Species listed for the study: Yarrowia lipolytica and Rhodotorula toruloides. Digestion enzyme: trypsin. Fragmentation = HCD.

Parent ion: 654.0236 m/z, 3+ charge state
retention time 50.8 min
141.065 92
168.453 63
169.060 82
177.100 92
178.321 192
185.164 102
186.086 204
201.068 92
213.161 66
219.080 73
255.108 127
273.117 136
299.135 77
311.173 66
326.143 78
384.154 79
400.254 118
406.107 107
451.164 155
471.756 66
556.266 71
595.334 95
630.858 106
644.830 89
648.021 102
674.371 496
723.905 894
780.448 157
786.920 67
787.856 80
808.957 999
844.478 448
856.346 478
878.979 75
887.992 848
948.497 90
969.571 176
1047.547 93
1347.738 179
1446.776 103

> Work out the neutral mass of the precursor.
1959.049 Da, from (m/z − 1.00728) × 3.

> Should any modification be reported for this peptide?
No modification to report.

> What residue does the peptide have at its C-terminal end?
Lysine, written K.

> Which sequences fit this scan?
{"ANSAGIVSAGYTQALRPGVK": 0.99}

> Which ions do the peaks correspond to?
400.254 = y4, 969.571 = y9, 595.334 = y11^2 +GY, 630.858 = y12^2 +A, 1347.738 = y13 +S, 674.371 = y13^2, 723.905 = y14^2 +V, 780.448 = y15^2 +I, 808.957 = y16^2 +G, 844.478 = y17^2 +A, 887.992 = y18^2 +S, 186.086 = b2 +AN, 273.117 = b3 +S, 878.979 = y18-18^2, 169.060 = b2-17, 255.108 = b3-18, 326.143 = b4-18, 384.154 = b5-17, 648.021 = precursor-18^3, 185.164 = IV-28 internal, 213.161 = IV internal

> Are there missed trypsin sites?
Missed cleavages: none.

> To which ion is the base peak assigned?
Ion y16^2 is the peak at m/z 808.957: the last 16 residues (GIVSAGYTQALRPGVK), charge 2+.